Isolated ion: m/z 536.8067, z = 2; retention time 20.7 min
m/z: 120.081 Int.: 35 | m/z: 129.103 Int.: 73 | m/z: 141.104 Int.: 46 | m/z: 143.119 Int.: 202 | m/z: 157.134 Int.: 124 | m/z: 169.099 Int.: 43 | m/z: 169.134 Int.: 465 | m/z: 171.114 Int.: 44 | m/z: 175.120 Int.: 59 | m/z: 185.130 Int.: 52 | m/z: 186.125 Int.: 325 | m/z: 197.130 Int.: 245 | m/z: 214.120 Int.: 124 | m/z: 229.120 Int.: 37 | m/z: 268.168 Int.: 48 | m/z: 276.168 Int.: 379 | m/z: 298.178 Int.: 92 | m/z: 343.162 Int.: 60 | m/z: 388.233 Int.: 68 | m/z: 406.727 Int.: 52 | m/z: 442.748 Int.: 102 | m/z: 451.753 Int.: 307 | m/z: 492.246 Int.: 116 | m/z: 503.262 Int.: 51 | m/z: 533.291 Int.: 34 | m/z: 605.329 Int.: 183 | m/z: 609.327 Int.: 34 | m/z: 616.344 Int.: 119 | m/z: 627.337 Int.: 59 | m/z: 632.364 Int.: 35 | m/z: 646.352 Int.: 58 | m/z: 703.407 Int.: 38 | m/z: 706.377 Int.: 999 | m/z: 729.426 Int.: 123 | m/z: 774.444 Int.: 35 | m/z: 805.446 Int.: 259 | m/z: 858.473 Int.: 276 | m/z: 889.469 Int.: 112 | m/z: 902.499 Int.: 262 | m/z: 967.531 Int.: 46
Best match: GLPVTITDTR
Confidence: near certain, 99%
Not ruled out: none in contention
Modifications: none | Elemental formula: C46H81N13O16 | Mass error: +6.0 ppm | Matched intensity: 66% | Cleavages seen: 7 of 9 | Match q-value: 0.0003 | Protein: Probable nicotinate-nucleotide pyrophosphorylase [carboxylating] (DEACI_0556, A0A8S0WE80) | Residues whose order the peaks leave open: G1-L2, T7-D8
Annotation:
175.12  y1
276.17  y2
492.25  y4
605.33  y5
706.38  y6
805.45  y7
902.50  y8
451.75  y8(2+)
171.11  b2
268.17  b3
442.75  y8-18(2+)
143.12  a2
169.13  PV-28 internal
197.13  PV internal
298.18  PVT internal
627.34  PVTITD internal
Looks chimeric with: NVEIIDNVR (2+), giving b2 214.12, b3 343.16, y3 388.23, y4 503.26, y5 616.34, y6 729.43, y7 858.47

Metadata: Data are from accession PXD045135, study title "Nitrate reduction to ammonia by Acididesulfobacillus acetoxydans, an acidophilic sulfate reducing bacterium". This sample is of Acididesulfobacillus acetoxydans origin. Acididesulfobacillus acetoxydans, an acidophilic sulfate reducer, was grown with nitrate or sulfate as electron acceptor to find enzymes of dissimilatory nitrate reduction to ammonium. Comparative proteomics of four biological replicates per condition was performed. Sample conditions: strain: DSM 29876; material: cells; medium: anoxic basal medium with glycerol and yeast extract; time: mid-exponential phase; treatment: sulfate as electron acceptor (20 mM sulfate). The protein sample was treated with trypsin for digestion. Instrument: Orbitrap Exploris 480, HCD.